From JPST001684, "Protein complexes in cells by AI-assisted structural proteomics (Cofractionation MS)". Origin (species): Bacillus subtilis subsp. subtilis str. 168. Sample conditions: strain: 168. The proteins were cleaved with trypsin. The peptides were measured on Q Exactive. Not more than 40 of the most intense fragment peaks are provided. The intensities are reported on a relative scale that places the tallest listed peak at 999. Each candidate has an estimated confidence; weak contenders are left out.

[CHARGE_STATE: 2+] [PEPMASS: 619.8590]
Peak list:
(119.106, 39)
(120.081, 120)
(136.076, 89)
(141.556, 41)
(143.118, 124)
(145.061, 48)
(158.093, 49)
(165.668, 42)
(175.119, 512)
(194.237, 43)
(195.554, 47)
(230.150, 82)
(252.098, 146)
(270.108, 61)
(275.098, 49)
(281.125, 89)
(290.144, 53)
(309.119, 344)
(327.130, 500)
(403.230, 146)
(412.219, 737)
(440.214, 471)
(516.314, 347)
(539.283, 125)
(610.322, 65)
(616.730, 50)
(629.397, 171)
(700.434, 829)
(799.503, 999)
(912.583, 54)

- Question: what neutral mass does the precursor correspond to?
  With 1.00728 as the proton mass, (m/z − 1.00728) × 2 = 1237.703 Da.

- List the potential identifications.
  (pyro)-QASGIVAILLDR (99%)

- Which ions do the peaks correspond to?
  145.061 (internal SG); 158.093 (y1-NH3+); 175.119 (y1+); 252.098 (b3-H2O+); 270.108 (b3+); 290.144 (y2+); 309.119 (b4-H2O+); 327.130 (b4+); 403.230 (y3+); 412.219 (a5+); 440.214 (b5+); 516.314 (y4+); 539.283 (b6+); 610.322 (b7+); 629.397 (y5+); 700.434 (y6+); 799.503 (y7+); 912.583 (y8+)

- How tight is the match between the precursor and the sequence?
  m/z (calc) = 619.8588; error = +0.3 ppm.

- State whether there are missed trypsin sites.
  Zero.

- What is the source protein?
  Glycine--tRNA ligase beta subunit (glyS, P54381), residues 483 to 494.

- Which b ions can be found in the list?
  b3, b4, b5, b6 and b7.